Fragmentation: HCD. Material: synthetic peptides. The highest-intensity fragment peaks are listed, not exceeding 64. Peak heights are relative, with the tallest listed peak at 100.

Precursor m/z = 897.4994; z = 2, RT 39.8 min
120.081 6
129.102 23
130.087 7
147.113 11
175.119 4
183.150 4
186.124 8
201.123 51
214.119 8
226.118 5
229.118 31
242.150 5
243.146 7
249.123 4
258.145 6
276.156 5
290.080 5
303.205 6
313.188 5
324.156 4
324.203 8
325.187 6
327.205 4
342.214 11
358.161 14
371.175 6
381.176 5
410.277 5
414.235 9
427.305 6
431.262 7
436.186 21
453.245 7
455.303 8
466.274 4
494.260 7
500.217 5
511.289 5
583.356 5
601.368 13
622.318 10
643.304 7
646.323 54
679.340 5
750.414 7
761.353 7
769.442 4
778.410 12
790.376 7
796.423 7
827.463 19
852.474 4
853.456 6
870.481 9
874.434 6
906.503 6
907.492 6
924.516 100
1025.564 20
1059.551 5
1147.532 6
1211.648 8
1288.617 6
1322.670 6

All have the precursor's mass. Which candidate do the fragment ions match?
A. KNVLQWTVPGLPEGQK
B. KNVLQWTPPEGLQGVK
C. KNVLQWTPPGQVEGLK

Selected: B, KNVLQWTPPEGLQGVK.

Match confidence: high, 99%
Fragment annotation: y1 +K (147.113) | y3 +GV (303.205) | y4 +Q (431.262) | y6 +GL (601.368) | y8 +PE (827.463) | y8++ (414.235) | y9 +P (924.516) | y10 +T (1025.564) | y11 +W (1211.648) | b2 +KN (243.146) | b3 +V (342.214) | b4 +L (455.303) | b5 +Q (583.356) | b6 +W (769.442) | b7 +T (870.481) | y1-H2O (129.102) | y1-NH3 (130.087) | y9-H2O (906.503) | y9-NH3 (907.492) | y12-NH3 (1322.670) | b2-NH3 (226.118) | b3-H2O (324.203) | b3-NH3 (325.187) | b7-H2O (852.474) | b7-NH3 (853.456) | a4 (427.305) | internal NV-CO (186.124) | internal NV (214.119) | internal LQ (242.150) | internal PPE (324.156) | internal NVL (327.205) | internal PPEG (381.176) | internal PPEGL (494.260) | internal PPEGLQ (622.318)
Another precursor seems to contribute: DLEFGGDGKLDPLC(cam)EK, charge 2, m/z 896.93; its peaks: b2 (229.118) | y2 (276.156) | b3 (358.161) | y3 (436.186) | y5 (646.323) | y6 (761.353) | y7 (874.434) | y9 (1059.551) | b11 (1147.532) | y12 (1288.617)